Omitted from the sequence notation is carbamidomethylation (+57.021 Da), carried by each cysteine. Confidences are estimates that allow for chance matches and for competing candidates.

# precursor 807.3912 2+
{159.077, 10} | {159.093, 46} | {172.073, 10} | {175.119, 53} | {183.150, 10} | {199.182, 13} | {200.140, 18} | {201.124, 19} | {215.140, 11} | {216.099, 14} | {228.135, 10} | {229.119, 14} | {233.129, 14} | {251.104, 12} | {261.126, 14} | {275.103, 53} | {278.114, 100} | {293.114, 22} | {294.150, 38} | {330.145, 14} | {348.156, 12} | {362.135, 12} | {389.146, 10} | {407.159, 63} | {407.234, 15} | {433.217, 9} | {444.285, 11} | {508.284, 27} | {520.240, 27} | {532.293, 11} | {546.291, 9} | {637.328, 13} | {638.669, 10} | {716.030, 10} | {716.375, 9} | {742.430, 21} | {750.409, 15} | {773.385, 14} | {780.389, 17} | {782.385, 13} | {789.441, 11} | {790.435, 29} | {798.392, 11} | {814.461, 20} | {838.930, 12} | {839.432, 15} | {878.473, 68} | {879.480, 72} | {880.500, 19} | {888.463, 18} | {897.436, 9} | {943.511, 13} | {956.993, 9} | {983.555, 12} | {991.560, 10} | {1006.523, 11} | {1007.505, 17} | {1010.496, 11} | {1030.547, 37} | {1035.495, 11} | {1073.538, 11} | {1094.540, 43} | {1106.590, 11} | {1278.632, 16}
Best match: [+42.0106]-SYNLSEGALETIM[+15.9949]K
Est. probability: 99%
Monoisotopic mass: 1612.7654 Da | Precursor mass error: +1.5 ppm | From protein: Replication protein A subunit (BmRPA1, Q5TLD3) | Organism: Bombyx mori | Order not shown by the fragments: S1-Y2, G7-A8, M13-K14
Peaks accounted for:
{159.077, 10} [?] | {159.093, 46} [?] | {172.073, 10} [?] | {175.119, 53} [?] | {183.150, 10} [?] | {199.182, 13} [?] | {200.140, 18} [?] | {201.124, 19} [?] | {215.140, 11} [?] | {216.099, 14} [?] | {228.135, 10} [?] | {229.119, 14} [?] | {233.129, 14} [?] | {251.104, 12} [?] | {261.126, 14} [?] | {275.103, 53} [b2-18] | {278.114, 100} [?] | {293.114, 22} [b2] | {294.150, 38} [y2] | {330.145, 14} [?] | {348.156, 12} [?] | {362.135, 12} [?] | {389.146, 10} [b3-18] | {407.159, 63} [b3] | {407.234, 15} [y3] | {433.217, 9} [?] | {444.285, 11} [y4-64] | {508.284, 27} [y4] | {520.240, 27} [b4] | {532.293, 11} [?] | {546.291, 9} [?] | {637.328, 13} [y5] | {638.669, 10} [?] | {716.030, 10} [?] | {716.375, 9} [?] | {742.430, 21} [?] | {750.409, 15} [y6] | {773.385, 14} [?] | {780.389, 17} [?] | {782.385, 13} [?] | {789.441, 11} [?] | {790.435, 29} [?] | {798.392, 11} [p-18(2+)] | {814.461, 20} [?] | {838.930, 12} [?] | {839.432, 15} [?] | {878.473, 68} [y8] | {879.480, 72} [y8 isotope] | {880.500, 19} [?] | {888.463, 18} [?] | {897.436, 9} [?] | {943.511, 13} [y9-64] | {956.993, 9} [?] | {983.555, 12} [?] | {991.560, 10} [?] | {1006.523, 11} [?] | {1007.505, 17} [y9] | {1010.496, 11} [?] | {1030.547, 37} [y10-64] | {1035.495, 11} [?] | {1073.538, 11} [?] | {1094.540, 43} [y10] | {1106.590, 11} [?] | {1278.632, 16} [?]

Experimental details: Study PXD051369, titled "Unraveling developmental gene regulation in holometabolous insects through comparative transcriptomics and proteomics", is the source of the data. This one is from Bombyx mori. Digestion was done with trypsin. Acquisition: HCD on Orbitrap Exploris 480.